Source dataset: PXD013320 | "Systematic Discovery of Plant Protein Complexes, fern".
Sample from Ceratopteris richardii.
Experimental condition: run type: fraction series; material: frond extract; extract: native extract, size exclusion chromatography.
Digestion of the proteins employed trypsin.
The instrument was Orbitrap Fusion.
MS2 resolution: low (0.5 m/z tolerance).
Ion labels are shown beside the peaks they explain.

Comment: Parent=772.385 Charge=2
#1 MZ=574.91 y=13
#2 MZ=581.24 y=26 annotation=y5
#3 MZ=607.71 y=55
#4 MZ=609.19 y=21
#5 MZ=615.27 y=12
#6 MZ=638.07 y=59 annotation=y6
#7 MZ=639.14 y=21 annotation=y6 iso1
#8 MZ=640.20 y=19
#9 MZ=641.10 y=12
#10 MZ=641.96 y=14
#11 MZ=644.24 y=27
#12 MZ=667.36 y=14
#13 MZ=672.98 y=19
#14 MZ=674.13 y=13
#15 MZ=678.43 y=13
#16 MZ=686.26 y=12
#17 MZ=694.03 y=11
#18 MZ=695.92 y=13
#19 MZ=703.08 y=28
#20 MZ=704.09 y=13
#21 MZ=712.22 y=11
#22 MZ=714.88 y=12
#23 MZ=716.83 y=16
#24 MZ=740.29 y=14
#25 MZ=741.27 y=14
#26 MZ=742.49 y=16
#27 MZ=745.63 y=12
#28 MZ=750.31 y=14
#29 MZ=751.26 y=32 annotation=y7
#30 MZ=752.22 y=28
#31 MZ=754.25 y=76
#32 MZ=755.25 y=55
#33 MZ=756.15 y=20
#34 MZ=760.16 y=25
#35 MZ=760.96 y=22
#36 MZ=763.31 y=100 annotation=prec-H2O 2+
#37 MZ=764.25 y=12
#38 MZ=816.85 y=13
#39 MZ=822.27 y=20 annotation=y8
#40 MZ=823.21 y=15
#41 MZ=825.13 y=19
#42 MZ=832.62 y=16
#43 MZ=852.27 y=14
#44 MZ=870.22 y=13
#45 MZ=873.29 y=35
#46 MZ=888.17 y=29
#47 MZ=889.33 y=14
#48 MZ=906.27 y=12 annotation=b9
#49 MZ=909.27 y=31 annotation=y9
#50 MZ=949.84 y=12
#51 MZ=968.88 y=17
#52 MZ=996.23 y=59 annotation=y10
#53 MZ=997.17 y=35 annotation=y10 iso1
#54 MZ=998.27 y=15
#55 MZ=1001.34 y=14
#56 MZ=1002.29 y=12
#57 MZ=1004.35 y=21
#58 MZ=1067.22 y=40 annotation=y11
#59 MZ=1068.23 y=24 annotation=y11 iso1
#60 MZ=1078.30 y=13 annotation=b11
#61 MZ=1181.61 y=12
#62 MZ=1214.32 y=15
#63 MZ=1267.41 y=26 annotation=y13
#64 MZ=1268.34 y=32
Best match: LYSIASSALGDFGDK (confidence 99%)
PTMs: none | Formula: C69H106N16O24 | Theoretical neutral mass: 1542.7566 Da | Explained intensity: 34% | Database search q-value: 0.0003 | Order not fixed by the main ion series: L1-Y2, S3-I4, F12-K15